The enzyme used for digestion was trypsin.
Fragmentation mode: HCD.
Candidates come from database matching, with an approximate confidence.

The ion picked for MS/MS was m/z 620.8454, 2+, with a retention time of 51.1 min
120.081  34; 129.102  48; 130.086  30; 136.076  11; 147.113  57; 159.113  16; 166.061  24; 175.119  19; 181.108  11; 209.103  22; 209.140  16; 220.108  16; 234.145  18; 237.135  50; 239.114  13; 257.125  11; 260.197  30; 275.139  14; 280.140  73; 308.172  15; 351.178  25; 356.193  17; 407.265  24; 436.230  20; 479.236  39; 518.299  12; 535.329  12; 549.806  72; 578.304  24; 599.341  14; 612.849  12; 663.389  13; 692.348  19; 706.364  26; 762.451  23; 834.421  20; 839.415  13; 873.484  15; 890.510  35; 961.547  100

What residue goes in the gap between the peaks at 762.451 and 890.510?
The interval measures 128.059 and matches glutamine (Q), residue mass 128.059.

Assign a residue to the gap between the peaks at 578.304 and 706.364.
The difference is 128.060, which corresponds to glutamine (Q), residue mass 128.059.

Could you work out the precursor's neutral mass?
1239.676 Da, the result of (m/z minus 1.00728) times 2.

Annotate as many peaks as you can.
y(1): 147.113
y(2): 260.197
y(3): 407.265
y(4): 535.329
y(5): 663.389
y(6): 762.451
y(7): 890.510
y(8): 961.547
y(9) 2+: 549.806
b(2): 280.140
b(3): 351.178
b(4): 479.236
b(5): 578.304
b(6): 706.364
b(7): 834.421
y(1)-H2O: 129.102
y(1)-NH3: 130.086
y(4)-NH3: 518.299
y(7)-NH3: 873.484
internal-HA-CO: 181.108
internal-HA: 209.103
internal-QQ: 257.125
internal-QVQ: 356.193
internal-HAQV: 436.230
immonium F: 120.081

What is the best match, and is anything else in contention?
(carb)-VHAQVQQFLK
Confidence: very high, 99%
Alternatives: none found